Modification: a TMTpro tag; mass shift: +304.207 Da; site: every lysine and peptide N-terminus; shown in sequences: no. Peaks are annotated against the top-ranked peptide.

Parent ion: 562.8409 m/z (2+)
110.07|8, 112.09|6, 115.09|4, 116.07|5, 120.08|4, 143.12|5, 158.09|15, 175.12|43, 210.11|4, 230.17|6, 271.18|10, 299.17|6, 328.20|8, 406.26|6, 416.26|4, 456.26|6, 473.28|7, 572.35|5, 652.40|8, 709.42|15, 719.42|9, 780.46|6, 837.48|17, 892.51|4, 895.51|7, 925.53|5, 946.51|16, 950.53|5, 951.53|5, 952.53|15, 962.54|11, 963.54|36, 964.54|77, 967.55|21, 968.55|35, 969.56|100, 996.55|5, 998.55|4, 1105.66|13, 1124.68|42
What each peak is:
m/z 175.12: y1 +R
m/z 416.26: y4 +AGL
m/z 473.28: y5 +G
m/z 572.35: y6 +V
m/z 719.42: y7 +F
m/z 406.26: b1 +T
m/z 652.40: b3 +FV
m/z 709.42: b4 +G
m/z 780.46: b5 +A
m/z 837.48: b6 +G
m/z 158.09: y1-NH3
m/z 271.18: y2-NH3
m/z 328.20: y3-NH3
m/z 456.26: y5-NH3
m/z 1124.68: prec
m/z 299.17: int GAGL
m/z 112.09: R-NH3 immonium
m/z 120.08: F immonium
Match: TFVGAGLR
Probability correct: 99%
Modifications: only the fixed ones | Calculated monoisotopic mass: 1123.6674 Da | Share of listed intensity explained: 36% | Backbone bonds with an ion: 7 of 7 | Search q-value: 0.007 | Protein: Agrin (AGRN, O00468) | Measured neutral mass: 1123.667 Da | Order not fixed by the main ion series: none

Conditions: The sample analysed here came from Homo sapiens. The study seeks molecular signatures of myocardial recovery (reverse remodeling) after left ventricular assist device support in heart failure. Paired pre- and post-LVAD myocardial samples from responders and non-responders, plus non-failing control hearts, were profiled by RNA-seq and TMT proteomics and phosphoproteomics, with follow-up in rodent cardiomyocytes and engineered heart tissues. Proteins were digested with trypsin. Recorded on Q Exactive HF-X. Where isotope peaks gave a fragment's charge, it was converted to its singly charged m/z.